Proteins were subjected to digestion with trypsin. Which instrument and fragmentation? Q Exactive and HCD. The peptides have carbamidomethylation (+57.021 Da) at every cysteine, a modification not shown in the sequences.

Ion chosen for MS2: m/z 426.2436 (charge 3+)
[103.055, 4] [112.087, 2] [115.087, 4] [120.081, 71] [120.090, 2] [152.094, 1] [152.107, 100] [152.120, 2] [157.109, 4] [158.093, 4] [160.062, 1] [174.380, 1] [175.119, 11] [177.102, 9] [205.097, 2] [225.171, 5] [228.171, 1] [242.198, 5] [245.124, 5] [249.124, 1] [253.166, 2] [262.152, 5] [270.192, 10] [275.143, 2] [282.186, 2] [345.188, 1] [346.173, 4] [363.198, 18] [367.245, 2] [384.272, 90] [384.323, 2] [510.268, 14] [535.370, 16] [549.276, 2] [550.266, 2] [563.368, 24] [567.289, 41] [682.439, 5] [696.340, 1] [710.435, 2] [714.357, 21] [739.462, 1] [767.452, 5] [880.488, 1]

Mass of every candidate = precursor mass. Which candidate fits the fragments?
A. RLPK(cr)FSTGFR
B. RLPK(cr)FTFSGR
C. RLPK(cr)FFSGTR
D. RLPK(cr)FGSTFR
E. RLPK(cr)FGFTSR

E, peptide RLPK(cr)FGFTSR. Ion matches (b and y): 8 for A, 8 for B, 8 for C, 10 for D and 12 for E.

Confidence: very high
Identified fragments: imm(R-NH3) at 112.087, imm(F) at 120.081, y1-H2O+ at 157.109, y1-NH3+ at 158.093, y1+ at 175.119, internal FG-CO at 177.102, internal FG at 205.097, a2+ at 242.198, y2-NH3+ at 245.124, internal FT at 249.124, b2-NH3+ at 253.166, y2+ at 262.152, b2+ at 270.192, y5-H2O++ at 275.143, b4++ at 282.186, y3-H2O+ at 345.188, y3-NH3+ at 346.173, y3+ at 363.198, b3+ at 367.245, y4+ at 510.268, a4+ at 535.370, y5-H2O+ at 549.276, y5-NH3+ at 550.266, b4+ at 563.368, y5+ at 567.289, a5+ at 682.439, y6-H2O+ at 696.340, b5+ at 710.435, y6+ at 714.357, a6+ at 739.462, b6+ at 767.452